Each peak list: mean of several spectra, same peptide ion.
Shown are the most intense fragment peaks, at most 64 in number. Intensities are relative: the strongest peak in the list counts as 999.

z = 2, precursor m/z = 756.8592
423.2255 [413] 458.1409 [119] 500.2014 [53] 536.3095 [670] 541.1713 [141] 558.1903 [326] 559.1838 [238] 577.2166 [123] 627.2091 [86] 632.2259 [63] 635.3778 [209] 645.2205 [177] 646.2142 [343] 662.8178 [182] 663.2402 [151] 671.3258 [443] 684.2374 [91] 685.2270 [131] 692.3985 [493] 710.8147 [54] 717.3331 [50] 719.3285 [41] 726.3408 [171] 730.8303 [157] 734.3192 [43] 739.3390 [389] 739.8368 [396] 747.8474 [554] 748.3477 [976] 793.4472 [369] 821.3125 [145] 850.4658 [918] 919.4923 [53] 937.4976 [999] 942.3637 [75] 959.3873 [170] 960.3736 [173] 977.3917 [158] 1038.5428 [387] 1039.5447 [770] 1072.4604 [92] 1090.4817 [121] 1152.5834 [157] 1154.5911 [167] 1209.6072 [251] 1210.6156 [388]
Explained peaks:
m/z 423.2255: y3
m/z 536.3095: y4
m/z 635.3778: y5
m/z 692.3985: y6
m/z 793.4472: y7
m/z 850.4658: y8
m/z 937.4976: y9
m/z 1038.5428: y10
m/z 1152.5834: y11
m/z 1209.6072: y12
m/z 977.3917: b11
m/z 919.4923: y9-H2O
m/z 719.3285: y14-H2O^2
m/z 558.1903: b6-H2O
m/z 645.2205: b7-H2O
m/z 1072.4604: b12-H2O
m/z 747.8474: p-H2O^2
m/z 559.1838: b6-H2O iso1
m/z 748.3477: p-H2O^2 iso1
Suggested sequence: GN(+0.98)MGNTSGTGVLFTR
Est. probability: 95%
Competing matches: GNMGN(+0.98)TSGTGVLFTR, 5%
The doubt is over which residue is modified.
Mods: deamidation on N2 | Chemical formula: C62H101N19O23S | Monoisotopic mass: 1511.7038 Da | Backbone bonds with an ion: 10 of 14 | Stretches of unproven order: G1-M3, F13-R15

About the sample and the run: The analysed material came from Zea mays. Fragmentation type: CID.